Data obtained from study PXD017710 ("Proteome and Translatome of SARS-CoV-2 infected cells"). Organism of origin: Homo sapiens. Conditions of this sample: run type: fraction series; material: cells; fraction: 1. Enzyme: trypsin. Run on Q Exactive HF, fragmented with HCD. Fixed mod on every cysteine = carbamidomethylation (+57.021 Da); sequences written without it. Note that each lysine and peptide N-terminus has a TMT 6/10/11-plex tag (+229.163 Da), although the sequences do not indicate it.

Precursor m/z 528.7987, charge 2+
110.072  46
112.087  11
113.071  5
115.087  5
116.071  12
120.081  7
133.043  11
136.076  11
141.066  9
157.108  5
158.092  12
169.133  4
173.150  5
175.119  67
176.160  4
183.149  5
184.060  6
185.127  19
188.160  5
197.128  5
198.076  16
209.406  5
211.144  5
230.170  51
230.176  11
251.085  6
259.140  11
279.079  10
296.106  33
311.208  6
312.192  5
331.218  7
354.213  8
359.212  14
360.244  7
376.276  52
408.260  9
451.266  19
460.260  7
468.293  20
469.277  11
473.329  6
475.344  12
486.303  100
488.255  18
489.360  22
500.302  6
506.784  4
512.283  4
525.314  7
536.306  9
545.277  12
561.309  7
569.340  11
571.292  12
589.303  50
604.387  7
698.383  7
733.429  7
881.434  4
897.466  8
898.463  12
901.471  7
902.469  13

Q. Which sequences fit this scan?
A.
  EETPPVR, 0.99

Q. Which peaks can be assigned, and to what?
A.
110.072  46 unknown
112.087  11 imm R-NH3
113.071  5 unknown
115.087  5 unknown
116.071  12 unknown
120.081  7 unknown
133.043  11 unknown
136.076  11 unknown
141.066  9 unknown
157.108  5 y1-H2O
158.092  12 y1-NH3
169.133  4 unknown
173.150  5 unknown
175.119  67 y1
176.160  4 unknown
183.149  5 unknown
184.060  6 unknown
185.127  19 unknown
188.160  5 unknown
197.128  5 unknown
198.076  16 unknown
209.406  5 unknown
211.144  5 unknown
230.170  51 tag ion
230.176  11 unknown
251.085  6 unknown
259.140  11 unknown
279.079  10 unknown
296.106  33 unknown
311.208  6 unknown
312.192  5 unknown
331.218  7 a1
354.213  8 y3-NH3
359.212  14 b1
360.244  7 unknown
376.276  52 unknown
408.260  9 unknown
451.266  19 y4-NH3
460.260  7 a2
468.293  20 y4
469.277  11 unknown
473.329  6 unknown
475.344  12 unknown
486.303  100 unknown
488.255  18 b2
489.360  22 unknown
500.302  6 unknown
506.784  4 unknown
512.283  4 unknown
525.314  7 unknown
536.306  9 unknown
545.277  12 unknown
561.309  7 a3
569.340  11 y5
571.292  12 b3-H2O
589.303  50 b3
604.387  7 unknown
698.383  7 y6
733.429  7 unknown
881.434  4 unknown
897.466  8 unknown
898.463  12 unknown
901.471  7 unknown
902.469  13 unknown

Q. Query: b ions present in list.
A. b1, b2 and b3.

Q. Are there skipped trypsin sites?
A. No.